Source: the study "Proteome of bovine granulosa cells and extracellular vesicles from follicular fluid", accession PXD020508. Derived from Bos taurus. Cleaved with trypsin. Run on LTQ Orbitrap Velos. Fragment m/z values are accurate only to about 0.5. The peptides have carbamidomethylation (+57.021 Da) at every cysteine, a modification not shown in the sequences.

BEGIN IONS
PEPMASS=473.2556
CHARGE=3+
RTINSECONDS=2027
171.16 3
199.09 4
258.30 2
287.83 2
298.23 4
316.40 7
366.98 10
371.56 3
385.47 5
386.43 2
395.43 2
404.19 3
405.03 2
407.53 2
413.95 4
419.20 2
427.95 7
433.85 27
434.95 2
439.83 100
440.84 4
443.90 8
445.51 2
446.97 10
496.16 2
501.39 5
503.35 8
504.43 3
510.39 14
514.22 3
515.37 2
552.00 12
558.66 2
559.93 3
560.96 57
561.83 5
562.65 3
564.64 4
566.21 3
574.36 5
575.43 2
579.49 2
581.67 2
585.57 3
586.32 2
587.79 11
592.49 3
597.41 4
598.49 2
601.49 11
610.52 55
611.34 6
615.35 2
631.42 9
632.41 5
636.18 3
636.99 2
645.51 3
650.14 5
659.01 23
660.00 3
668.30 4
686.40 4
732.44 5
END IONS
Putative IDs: {"TPVTDTATGAVKEK": "99%"}
Calculated monoisotopic mass: 1416.7460 Da; Precursor mass error: -0.7 ppm; Bond coverage: 11 of 13; Protein match: Very long-chain specific acyl-CoA dehydrogenase, mitochondrial (ACADVL, P48818); Organism: Bos taurus; Stretches of unproven order: K12-K14
Ions assigned: 171.16 is a2, 199.09 is b2, 298.23 is b3, 366.98 is y7^2, 404.19 is y3, 439.83 is y13^3, 503.35 is y4, 504.43 is y4 iso1, 510.39 is y10^2, 514.22 is b5, 552.00 is y11-H2O^2, 560.96 is y11^2, 574.36 is y5, 575.43 is y5 iso1, 601.49 is y12-H2O^2, 610.52 is y12^2, 615.35 is b6, 631.42 is y6, 632.41 is y6 iso1, 659.01 is y13^2, 686.40 is b7, 732.44 is y7